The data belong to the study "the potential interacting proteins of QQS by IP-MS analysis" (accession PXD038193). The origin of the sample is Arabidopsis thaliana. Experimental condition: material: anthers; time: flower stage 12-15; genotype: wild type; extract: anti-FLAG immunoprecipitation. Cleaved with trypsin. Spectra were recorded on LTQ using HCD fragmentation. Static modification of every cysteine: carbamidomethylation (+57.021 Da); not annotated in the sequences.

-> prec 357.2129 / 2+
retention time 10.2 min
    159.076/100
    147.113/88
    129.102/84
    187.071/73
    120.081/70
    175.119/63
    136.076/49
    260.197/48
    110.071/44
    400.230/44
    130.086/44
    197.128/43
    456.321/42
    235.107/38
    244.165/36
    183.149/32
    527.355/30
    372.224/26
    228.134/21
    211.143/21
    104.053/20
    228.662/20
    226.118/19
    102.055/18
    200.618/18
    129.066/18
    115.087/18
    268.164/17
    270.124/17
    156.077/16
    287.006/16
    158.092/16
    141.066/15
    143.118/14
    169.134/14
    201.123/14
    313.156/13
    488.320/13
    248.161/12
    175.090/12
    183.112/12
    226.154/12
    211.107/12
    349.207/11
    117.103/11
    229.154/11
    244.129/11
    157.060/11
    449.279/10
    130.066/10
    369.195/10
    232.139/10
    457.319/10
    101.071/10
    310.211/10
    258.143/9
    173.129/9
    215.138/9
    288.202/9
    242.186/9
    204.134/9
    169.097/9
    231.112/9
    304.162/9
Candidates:
* DAAPVIK - 0.90
Modified residues: none
Chemical formula: C32H56N8O10
Calculated mass: 712.4119 Da
Share of listed intensity explained: 36%
Backbone bonds with an ion: 4 of 6
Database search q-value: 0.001
Measured neutral mass: 712.411 Da
Fragment ions: 129.102 -> y_1-H2O; 130.086 -> y_1-NH3; 147.113 -> y_1; 159.076 -> a_2; 187.071 -> b_2; 228.662 -> y_4 2+; 242.186 -> y_2-H2O; 260.197 -> y_2; 268.164 -> internal APV; 310.211 -> internal PVI; 456.321 -> y_4; 527.355 -> y_5